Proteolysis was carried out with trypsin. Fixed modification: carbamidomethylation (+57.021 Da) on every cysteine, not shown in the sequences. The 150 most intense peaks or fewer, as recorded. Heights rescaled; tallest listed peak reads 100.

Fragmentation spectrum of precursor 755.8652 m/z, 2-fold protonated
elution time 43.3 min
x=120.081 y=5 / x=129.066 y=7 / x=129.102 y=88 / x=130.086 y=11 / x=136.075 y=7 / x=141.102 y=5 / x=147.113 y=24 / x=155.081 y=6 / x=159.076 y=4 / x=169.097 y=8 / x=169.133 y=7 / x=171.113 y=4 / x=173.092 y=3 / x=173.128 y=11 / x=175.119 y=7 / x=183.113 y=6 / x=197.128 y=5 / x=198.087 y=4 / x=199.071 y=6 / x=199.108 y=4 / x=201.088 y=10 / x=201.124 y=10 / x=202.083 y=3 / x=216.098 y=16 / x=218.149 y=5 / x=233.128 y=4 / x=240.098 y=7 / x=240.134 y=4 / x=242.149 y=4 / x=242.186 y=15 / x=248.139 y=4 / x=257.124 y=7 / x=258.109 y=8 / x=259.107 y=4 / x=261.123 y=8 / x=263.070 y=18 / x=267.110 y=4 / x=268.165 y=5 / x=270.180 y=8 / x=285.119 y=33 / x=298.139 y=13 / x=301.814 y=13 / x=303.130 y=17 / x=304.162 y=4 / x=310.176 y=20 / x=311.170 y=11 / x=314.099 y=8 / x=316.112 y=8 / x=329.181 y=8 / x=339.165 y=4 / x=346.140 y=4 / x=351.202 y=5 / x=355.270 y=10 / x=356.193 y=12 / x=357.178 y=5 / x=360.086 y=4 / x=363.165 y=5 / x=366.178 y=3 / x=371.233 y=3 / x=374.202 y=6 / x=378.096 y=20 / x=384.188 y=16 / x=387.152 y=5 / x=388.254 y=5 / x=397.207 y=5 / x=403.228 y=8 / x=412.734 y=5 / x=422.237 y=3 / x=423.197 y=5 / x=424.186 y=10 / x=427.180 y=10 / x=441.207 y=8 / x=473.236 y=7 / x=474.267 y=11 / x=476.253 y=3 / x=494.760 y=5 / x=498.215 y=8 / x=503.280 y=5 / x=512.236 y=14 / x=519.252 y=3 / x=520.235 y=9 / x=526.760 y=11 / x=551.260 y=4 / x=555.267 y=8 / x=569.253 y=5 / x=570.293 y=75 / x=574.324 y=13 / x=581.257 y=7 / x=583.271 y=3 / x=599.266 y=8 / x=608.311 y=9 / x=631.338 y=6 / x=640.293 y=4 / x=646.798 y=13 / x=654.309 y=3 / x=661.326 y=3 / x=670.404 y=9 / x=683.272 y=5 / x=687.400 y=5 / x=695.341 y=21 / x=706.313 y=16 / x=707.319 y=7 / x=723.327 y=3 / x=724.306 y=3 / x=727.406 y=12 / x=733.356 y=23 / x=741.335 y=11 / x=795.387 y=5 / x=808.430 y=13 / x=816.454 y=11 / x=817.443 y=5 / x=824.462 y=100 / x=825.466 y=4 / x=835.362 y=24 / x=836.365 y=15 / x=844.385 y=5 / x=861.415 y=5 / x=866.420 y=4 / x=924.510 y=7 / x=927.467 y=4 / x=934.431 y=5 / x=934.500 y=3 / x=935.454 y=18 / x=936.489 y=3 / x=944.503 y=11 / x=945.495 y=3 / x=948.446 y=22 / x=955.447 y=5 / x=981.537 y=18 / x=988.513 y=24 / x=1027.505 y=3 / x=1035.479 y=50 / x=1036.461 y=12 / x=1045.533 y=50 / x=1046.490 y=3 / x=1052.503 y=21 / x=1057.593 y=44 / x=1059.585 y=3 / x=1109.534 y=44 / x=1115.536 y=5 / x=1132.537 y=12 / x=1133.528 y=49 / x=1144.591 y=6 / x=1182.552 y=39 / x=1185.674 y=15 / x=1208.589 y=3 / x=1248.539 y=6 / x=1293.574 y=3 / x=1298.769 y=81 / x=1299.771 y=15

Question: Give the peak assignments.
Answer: y1 (147.113); y2 (310.176); y3 (473.236); y4 (570.293); y5 (733.356); y6 (861.415); y7 (948.446); y8 (1035.479); y9 (1182.552); b2 (201.124); b3 (329.181); b4 (476.253); y1-H2O (129.102); y1-NH3 (130.086); y6-NH3 (844.385); y10-NH3 (1293.574); y10-H2O²⁺ (646.798); b2-H2O (183.113); b3-H2O (311.170); a2 (173.128); int SSQ-H2O (285.119); int SSQ (303.130); int SQF (363.165); int YPY (424.186); immonium F (120.081); immonium Y (136.075)

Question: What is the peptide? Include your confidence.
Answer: LSQFSSQYPYYK, probability 99%